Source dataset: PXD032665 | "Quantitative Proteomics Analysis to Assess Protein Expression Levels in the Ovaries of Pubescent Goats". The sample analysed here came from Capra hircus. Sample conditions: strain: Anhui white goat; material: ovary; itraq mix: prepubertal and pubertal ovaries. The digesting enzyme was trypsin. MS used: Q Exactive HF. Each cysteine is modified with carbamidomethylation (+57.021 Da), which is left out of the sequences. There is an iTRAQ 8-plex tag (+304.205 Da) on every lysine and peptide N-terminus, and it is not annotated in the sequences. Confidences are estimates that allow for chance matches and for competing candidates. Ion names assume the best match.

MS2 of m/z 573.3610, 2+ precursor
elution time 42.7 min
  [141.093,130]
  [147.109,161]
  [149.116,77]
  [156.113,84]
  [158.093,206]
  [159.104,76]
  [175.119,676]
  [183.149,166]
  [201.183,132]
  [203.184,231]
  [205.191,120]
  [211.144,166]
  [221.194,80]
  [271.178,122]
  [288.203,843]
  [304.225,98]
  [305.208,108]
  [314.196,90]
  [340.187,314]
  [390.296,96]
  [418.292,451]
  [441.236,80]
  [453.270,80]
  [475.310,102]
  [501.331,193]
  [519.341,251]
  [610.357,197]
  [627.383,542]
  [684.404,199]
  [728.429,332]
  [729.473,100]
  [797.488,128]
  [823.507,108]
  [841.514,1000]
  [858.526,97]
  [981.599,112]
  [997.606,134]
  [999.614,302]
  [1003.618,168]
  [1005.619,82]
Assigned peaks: 158.093: y1-NH3; 175.119: y1; 183.149: PL-CO internal; 211.144: PL internal; 271.178: y2-NH3; 288.203: y2; 314.196: y5^2; 340.187: PLE internal; 390.296: a1; 418.292: b1; 441.236: TPLE internal; 453.270: PLEL internal; 501.331: b2-H2O; 519.341: b2; 610.357: y5-NH3; 627.383: y5; 728.429: y6; 729.473: b4; 858.526: b5
Plausible peptides:
  LTPLELR | 0.95
Modified residues: only the fixed ones
Molecular formula: C45[13C]7H92N13[15N]O14
Error: -4.2 ppm
Share of listed intensity explained: 58%
Bonds covered: 5 of 6
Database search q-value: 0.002
Observed mass: 1144.707 Da
Stretches of unproven order: P3-L4